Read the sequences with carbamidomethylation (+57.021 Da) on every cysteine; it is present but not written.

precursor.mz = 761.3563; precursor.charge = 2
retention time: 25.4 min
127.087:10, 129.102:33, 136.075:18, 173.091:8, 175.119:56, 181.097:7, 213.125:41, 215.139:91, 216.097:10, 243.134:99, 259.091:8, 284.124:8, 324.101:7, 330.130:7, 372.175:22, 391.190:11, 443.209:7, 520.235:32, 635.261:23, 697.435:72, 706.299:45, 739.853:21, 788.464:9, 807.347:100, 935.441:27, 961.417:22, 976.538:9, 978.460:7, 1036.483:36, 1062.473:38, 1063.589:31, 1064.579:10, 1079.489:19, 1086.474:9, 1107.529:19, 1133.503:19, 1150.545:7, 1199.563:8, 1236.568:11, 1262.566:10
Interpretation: LEEATK[+43.0058]TADESER (fairly confident, 85%); or another sequence or form (doubtful, 15%)
PTMs: carbamylation on K6
Monoisotopic mass: 1520.6954 Da
Matched intensity: 60%
Backbone bonds with an ion: 10 of 12
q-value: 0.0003
Species: Dreissena polymorpha
Observed mass: 1520.698 Da
Order taken from the database: L1-E2, S11-E12
Annotation: 173.091 is int(AT) | 175.119 is y1 | 215.139 is a2 | 243.134 is b2 | 259.091 is int(EE) | 330.130 is int(EEA) | 372.175 is b3 | 391.190 is y3 | 443.209 is b4 | 520.235 is y4 | 635.261 is y5 | 706.299 is y6 | 807.347 is y7 | 961.417 is y8-NH3 | 978.460 is y8 | 1062.473 is y9-NH3 | 1079.489 is y9 | 1133.503 is y10-NH3 | 1150.545 is y10

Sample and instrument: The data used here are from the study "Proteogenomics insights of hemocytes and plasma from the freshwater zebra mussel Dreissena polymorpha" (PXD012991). The sample is from Dreissena polymorpha. The digesting enzyme was trypsin. Spectra were acquired on Q Exactive.